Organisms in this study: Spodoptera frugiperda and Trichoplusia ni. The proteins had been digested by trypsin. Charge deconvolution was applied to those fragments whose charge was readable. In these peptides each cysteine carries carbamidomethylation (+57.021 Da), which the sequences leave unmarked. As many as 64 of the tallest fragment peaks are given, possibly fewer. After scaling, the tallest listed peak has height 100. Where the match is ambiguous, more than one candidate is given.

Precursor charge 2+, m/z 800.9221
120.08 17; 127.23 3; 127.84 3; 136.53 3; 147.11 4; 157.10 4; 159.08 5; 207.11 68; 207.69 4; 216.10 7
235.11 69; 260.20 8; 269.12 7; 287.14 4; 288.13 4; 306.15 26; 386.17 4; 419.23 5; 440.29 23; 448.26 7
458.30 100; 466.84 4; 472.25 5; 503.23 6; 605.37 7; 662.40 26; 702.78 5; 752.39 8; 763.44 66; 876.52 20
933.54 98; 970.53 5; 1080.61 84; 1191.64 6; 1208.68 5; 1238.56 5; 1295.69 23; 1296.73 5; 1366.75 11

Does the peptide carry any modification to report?
Negative.

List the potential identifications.
SFASQFGITGFPTIK (0.99)

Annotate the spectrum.
120.08,Imm-F
147.11,y1
159.08,internal-AS
207.11,a2
216.10,internal-SQ
235.11,b2
260.20,y2
269.12,internal-ASQ-H2O
287.14,internal-ASQ
288.13,b3-H2O
306.15,b3
440.29,y4-H2O
458.30,y4
503.23,b5-H2O
605.37,y5
662.40,y6
763.44,y7
876.52,y8
933.54,y9
1080.61,y10
1191.64,y11-NH3
1208.68,y11
1295.69,y12
1366.75,y13

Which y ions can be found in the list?
y1, y2, y4, y5, y6, y7, y8, y9, y10, y11, y12 and y13.

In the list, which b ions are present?
b2 and b3.

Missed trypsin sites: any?
No site was missed.

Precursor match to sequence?
The calculated value is m/z 800.9221, and the resulting error is 0.0 ppm.